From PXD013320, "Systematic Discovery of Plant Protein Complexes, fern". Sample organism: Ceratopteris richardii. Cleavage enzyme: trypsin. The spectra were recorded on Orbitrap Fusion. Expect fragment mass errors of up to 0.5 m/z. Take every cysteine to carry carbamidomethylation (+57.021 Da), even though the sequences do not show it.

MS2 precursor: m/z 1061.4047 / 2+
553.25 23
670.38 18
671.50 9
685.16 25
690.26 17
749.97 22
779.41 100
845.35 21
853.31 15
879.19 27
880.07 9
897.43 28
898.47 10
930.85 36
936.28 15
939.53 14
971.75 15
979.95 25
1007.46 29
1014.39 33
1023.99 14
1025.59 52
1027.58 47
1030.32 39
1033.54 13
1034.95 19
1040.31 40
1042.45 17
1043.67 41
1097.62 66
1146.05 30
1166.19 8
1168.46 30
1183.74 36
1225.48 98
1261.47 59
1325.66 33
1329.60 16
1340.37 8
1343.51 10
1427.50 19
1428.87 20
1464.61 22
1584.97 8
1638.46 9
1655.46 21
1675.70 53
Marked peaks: 779.41 [y8] | 939.53 [y9] | 1040.31 [y10] | 1097.62 [y11] | 1168.46 [y12] | 1225.48 [y13] | 1340.37 [y14] | 1427.50 [y15] | 1675.70 [y17] | 897.43 [b8] | 1025.59 [b10] | 1183.74 [b12] | 1343.51 [b13] | 690.26 [y7-H2O] | 936.28 [b9-H2O] | 1007.46 [b10-H2O] | 1325.66 [b13-H2O] | 898.47 [b8 isotope]
ID: TGCQFTSDGAGTCASGDCGGR (very likely)
Calculated monoisotopic mass: 2120.7946 Da | Precursor mass error: +0.1 ppm | Bond coverage: 9 of 20 | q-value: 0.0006 | Protein match: Thaumatin-like protein (KP509_33G014000, A0A8T2QNA4) | Position in protein: 83-103 | Taxon: Ceratopteris richardii